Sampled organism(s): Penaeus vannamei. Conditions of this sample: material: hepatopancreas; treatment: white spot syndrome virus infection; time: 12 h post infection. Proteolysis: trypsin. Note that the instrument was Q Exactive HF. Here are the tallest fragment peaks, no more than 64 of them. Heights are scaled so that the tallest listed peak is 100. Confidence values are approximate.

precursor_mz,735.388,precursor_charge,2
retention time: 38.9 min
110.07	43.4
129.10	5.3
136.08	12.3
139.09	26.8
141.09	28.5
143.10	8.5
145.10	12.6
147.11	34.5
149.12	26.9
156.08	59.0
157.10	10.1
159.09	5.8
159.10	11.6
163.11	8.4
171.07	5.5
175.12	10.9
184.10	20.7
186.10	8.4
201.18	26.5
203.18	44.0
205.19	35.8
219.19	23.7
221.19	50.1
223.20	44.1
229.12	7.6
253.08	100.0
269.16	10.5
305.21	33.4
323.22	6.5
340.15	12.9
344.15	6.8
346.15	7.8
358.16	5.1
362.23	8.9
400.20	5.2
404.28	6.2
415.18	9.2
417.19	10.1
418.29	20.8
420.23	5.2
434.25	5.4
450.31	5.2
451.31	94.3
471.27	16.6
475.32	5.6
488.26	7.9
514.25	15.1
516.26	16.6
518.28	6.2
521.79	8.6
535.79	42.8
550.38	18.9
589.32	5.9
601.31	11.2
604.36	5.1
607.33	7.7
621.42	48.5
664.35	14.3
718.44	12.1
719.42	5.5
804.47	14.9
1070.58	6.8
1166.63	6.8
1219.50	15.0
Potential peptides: {"(+304.21)-IGTVEHEMLH": 0.99}
Mods: an iTRAQ 8-plex tag on the N-terminus
Elemental formula: C57[13C]7H104N17[15N]O19S
Calculated mass: 1468.7651 Da
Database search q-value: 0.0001
From protein: Metalloendopeptidase (C7M84_007955, A0A423TAW0)
Location: 100-109
Stretches of unproven order: T3-E5
Annotation:
| m/z | ion |
|---|---|
| 110.07 | Imm-H |
| 156.08 | y(1) |
| 269.16 | y(2) |
| 400.20 | y(3) |
| 418.29 | b(1) |
| 471.27 | b(6)^2 |
| 475.32 | b(2) |
| 535.79 | b(7)^2 |
| 601.31 | b(8)^2 |
| 804.47 | b(5) |
| 1070.58 | b(7) |